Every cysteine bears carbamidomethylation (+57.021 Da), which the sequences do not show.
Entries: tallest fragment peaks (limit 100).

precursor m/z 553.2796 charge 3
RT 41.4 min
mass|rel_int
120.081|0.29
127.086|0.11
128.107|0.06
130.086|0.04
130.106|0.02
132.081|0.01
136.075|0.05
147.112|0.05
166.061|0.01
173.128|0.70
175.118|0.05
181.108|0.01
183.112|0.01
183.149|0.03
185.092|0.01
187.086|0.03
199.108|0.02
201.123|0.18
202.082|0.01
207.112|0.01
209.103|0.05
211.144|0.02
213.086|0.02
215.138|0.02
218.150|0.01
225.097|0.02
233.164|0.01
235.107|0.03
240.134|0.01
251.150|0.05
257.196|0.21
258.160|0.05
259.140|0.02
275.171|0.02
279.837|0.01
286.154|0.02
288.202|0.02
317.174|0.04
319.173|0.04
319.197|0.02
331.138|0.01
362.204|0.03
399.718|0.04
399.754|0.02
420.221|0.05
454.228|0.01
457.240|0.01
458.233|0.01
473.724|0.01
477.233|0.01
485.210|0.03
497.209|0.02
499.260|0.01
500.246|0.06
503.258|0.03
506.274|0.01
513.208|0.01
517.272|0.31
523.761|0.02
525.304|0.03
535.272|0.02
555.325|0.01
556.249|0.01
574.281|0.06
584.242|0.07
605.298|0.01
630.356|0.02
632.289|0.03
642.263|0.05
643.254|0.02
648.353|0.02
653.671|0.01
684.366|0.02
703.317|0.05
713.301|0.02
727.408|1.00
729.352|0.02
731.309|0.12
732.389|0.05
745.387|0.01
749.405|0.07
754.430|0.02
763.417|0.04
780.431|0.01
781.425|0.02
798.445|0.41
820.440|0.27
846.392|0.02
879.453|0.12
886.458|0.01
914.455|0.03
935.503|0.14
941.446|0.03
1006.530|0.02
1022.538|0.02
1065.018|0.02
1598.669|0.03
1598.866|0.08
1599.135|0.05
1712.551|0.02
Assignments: 175.118: y1 | 319.173: y3 | 420.221: y4 | 517.272: y5 | 259.140: y5^2+ | 630.356: y6 | 727.408: y7 | 798.445: y8 | 935.503: y9 | 1022.538: y10 | 729.352: y14^2+ | 201.123: b2 | 499.260: y5-H2O | 500.246: y5-NH3 | 780.431: y8-H2O | 781.425: y8-NH3 | 503.258: y10-NH3^2+ | 183.112: b2-H2O | 173.128: a2 | 181.108: int. HA-CO | 183.149: int. PL-CO | 199.108: int. PT | 202.082: int. SN | 207.112: int. FS-CO | 209.103: int. HA | 211.144: int. PL | 225.097: int. SH | 235.107: int. FS | 120.081: F immonium
Match: SLFSNSSHAPLPTSGR - 0.99
Modified residues: none; Monoisotopic mass: 1656.8220 Da; Precursor mass error: -3.0 ppm; Bond coverage: 10 of 15; Taxon: Schistosoma mansoni
Likely co-fragmented peptide: LHEDLSHNVLVTM[Oxidation]EPDSGAK [z=4] - 147.112: y1 | 218.150: y2 | 251.150: b2 | 275.171: y3 | 362.204: y4 | 477.233: y5 | 574.281: y6

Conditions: The sample material stems from Schistosoma mansoni. Conditions of this sample: material: esophageal fragment of adult worm; time: adult, 45 days after mouse infection. Peptides were produced with trypsin as the protease. The mass spectrometer was Q Exactive HF.